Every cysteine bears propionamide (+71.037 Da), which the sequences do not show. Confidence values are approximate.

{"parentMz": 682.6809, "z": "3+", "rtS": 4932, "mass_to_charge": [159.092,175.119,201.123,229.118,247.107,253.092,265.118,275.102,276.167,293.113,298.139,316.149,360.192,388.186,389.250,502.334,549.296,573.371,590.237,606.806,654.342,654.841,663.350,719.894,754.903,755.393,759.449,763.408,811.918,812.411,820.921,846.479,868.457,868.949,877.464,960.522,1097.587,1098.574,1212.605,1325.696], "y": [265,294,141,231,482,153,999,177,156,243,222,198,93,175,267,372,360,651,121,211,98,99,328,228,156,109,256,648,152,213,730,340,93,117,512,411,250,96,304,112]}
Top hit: EYLDSLLDHNSWALLTR
Posterior probability: 0.99
Explained intensity: 90% | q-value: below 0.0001 | Source protein: Chloride voltage-gated channel Ka (CLCNKA, E1B792) | Location: 356-372
Peak assignments: 175.12 y1, 276.17 y2, 389.25 y3, 502.33 y4, 573.37 y5, 759.45 y6, 846.48 y7, 960.52 y8, 1097.59 y9, 549.30 y9 2+, 1212.61 y10, 606.81 y10 2+, 1325.70 y11, 663.35 y11 2+, 719.89 y12 2+, 763.41 y13 2+, 820.92 y14 2+, 877.46 y15 2+, 293.11 b2, 654.34 y11-H2O 2+, 654.84 y11-NH3 2+, 811.92 y14-H2O 2+, 812.41 y14-NH3 2+, 868.46 y15-H2O 2+, 868.95 y15-NH3 2+, 275.10 b2-H2O, 388.19 b3-H2O, 265.12 a2, 201.12 internal SL, 229.12 internal LD, 253.09 internal DH, 298.14 internal LDS-H2O, 316.15 internal LDS, 159.09 W immonium

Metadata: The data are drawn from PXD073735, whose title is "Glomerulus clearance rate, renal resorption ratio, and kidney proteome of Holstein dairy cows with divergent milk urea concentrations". Sample species: Bos taurus. Sample conditions: strain: German Holstein; material: kidney cortex and medulla; medium: total mixed ration, 15% crude protein. Enzyme used for proteolysis: trypsin. The instrument was Q Exactive HF.